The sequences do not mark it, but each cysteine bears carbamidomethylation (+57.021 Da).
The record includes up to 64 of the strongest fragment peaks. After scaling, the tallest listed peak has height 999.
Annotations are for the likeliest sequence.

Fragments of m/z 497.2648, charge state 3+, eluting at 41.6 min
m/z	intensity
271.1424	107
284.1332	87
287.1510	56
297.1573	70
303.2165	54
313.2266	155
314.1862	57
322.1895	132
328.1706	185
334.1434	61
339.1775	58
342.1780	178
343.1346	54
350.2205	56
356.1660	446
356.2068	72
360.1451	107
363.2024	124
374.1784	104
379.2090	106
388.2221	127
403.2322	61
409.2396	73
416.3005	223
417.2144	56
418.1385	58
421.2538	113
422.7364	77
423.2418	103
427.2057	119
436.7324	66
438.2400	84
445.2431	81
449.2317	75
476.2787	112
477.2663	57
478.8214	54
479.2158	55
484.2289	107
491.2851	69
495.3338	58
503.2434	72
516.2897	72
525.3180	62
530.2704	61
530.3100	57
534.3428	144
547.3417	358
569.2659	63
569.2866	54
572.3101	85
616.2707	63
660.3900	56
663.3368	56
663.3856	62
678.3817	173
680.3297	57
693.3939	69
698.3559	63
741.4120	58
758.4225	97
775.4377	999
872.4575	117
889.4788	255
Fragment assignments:
mz,ion
303.2165,y(2) +KR
416.3005,y(3) +I
547.3417,y(4) +M
678.3817,y(5) +M
775.4377,y(6) +P
388.2221,y(6)²⁺
889.4788,y(7) +N
445.2431,y(7)²⁺
374.1784,b(3) +EML
530.3100,y(4)-NH3
872.4575,y(7)-NH3
436.7324,y(7)-NH3²⁺
356.1660,b(3)-H2O
427.2057,b(4)-H2O
484.2289,b(5)-H2O
271.1424,int. GVN
342.1780,int. AGVN
360.1451,int. PMM
Top candidate: EMLAGVNPMMIKR
Reliability: 99%
Mods: none; Molecular formula: C63H112N18O17S3; Error: +7.4 ppm; Explained intensity: 51%; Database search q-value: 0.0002; Precursor neutral mass: 1488.773 Da; Order taken from the database: E1-L3, A4-V6, K12-R13

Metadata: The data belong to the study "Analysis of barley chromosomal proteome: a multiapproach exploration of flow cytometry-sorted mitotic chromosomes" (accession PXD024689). The sample was prepared from Hordeum vulgare. Sample conditions: strain: Morex. Proteolytic enzyme: trypsin. Note that the instrument was maXis.